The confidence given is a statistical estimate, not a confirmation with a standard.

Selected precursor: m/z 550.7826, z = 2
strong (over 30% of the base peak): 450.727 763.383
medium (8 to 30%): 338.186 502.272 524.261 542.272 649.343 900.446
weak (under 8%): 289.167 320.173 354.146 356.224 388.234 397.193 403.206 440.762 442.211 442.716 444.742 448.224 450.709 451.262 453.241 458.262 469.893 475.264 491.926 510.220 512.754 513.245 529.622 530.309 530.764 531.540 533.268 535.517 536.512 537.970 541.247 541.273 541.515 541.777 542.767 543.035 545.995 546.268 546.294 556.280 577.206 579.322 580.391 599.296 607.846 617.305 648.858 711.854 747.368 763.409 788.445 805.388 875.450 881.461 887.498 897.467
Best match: SIHNFNVNR [99%]
Molecular formula: C47H73N17O14
Calculated mass: 1099.5523 Da
Matched intensity: 53%
Bonds covered: 6 of 8
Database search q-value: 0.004
From protein: MGC140461 protein (MGC140461, A4IF76)
Observed mass: 1099.551 Da
Peptide ends: one end was not made by the enzyme
Residues the ladder does not order: S1-I2, N8-R9
Assigned peaks: y7^2 = 450.73, y6 = 763.38, y5 = 649.34, y7 = 900.45, precursor-17^2 = 542.27, b3 = 338.19, y4 = 502.27, b5 = 599.30, y7-17^2+i = 442.72, y7-17^2 = 442.21, precursor-18^2 = 541.78, b3-18 = 320.17, y2 = 289.17, y3 = 388.23

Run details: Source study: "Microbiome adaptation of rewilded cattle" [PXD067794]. In terms of species, the sample is from Bos taurus. Conditions of this sample: material: feces; setting: rewilded free-ranging herd, forest and coastal foraging; extract: microbial cell protein, in-gel tryptic digest. Digested with trypsin. Which instrument? timsTOF Pro.